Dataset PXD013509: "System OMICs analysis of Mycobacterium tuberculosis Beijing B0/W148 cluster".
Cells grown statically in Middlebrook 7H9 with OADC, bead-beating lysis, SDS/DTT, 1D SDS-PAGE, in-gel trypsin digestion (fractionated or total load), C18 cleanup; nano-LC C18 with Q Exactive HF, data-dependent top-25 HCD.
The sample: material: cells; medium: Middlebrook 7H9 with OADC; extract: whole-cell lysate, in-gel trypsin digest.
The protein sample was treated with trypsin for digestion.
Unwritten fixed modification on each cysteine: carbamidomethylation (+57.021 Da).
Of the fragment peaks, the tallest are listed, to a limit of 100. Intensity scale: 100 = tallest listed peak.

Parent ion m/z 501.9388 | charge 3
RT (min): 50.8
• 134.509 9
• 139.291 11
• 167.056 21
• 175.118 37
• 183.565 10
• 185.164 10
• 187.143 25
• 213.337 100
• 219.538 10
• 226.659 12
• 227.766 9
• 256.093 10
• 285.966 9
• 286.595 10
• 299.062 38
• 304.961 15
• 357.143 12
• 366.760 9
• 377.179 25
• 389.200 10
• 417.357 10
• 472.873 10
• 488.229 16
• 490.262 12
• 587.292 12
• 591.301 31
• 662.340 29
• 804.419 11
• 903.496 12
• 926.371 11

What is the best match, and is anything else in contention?
ITDSALVAAATLSDR (confidence 99%)

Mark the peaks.
175.118 y1+
591.301 y5+
662.340 y6+
187.143 a2+
377.179 y3+
488.229 b5+
903.496 y9+
490.262 y4+
804.419 y8+

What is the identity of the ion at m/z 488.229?
You are looking at b5+ at m/z 488.229, which corresponds to the first 5 residues (ITDSA), charge 1+.

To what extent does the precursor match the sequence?
The deviation from the calculated m/z of 501.9386 is +0.4 ppm.

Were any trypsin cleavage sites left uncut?
No, none.

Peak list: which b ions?
b5.